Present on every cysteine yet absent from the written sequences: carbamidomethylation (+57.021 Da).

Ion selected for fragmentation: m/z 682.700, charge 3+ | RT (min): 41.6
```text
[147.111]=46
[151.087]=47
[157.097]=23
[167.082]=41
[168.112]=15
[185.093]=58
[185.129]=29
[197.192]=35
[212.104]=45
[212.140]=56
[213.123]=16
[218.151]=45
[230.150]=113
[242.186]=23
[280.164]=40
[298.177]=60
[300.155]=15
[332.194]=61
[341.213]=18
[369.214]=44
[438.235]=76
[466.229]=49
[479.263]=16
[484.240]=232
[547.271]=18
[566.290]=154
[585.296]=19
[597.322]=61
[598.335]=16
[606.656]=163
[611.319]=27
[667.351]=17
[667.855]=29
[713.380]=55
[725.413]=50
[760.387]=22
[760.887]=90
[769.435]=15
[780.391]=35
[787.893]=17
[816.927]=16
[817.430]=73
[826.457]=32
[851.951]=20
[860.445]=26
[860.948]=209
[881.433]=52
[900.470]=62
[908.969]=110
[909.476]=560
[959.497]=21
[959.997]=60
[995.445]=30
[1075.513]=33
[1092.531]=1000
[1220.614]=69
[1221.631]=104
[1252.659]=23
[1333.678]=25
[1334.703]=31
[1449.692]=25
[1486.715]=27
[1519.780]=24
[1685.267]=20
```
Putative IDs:
1. KTPSLADIKPNTVDSFNAK, 0.99
Mods: none; Matched intensity: 60%; Bonds covered: 15 of 18; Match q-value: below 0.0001; Source protein: NIPSNAP domain-containing protein (SMACR_09107, A0A8S8ZKG7); Organism: Sordaria macrospora; Measured neutral mass: 2045.078 Da; Order not fixed by the main ion series: A6-D7, P10-N11, V13-D14
Fragment annotation: y10+ = 1092.531; int(PSLAD) = 484.240; y5+ = 566.290; b2+ = 230.150; y17++ = 908.969; y11+ = 1220.614; y17-NH3++ = 900.470; y3+ = 332.194; int(PSLADI) = 597.322; int(PSL) = 298.177; int(PS) = 185.093; b2-H2O+ = 212.140; b7+ = 713.380; y8+ = 881.433; y1+ = 147.111; int(PN) = 212.104; y2+ = 218.151; int(PSLA) = 369.214; int(PS-H2O) = 167.082; int(PSL-H2O) = 280.164; y7+ = 780.391; y10-NH3+ = 1075.513; b8+ = 826.457; int(LA) = 185.129; y16++ = 860.445; y14+ = 1519.780; int(IK) = 242.186; int(PS-CO) = 157.097; y14++ = 760.387; y18++ = 959.497; y16-NH3++ = 851.951; y12++ = 667.351; b2-NH3+ = 213.123; y15++ = 816.927; y4+ = 479.263; int(LAD) = 300.155

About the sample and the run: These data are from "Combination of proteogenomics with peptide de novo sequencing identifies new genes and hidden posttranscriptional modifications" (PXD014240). Material from Sordaria macrospora was analysed. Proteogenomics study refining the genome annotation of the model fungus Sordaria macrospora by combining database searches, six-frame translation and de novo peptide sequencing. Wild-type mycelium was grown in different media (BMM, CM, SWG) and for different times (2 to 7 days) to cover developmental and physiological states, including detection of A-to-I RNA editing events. Recorded for this sample: strain: R19027 (wild type); genotype: wild type; genome: PRJNA391581; material: mycelium; time: 7 days; medium: BMM liquid medium; method: trypsin digestion, pH 8. Proteins were digested with trypsin.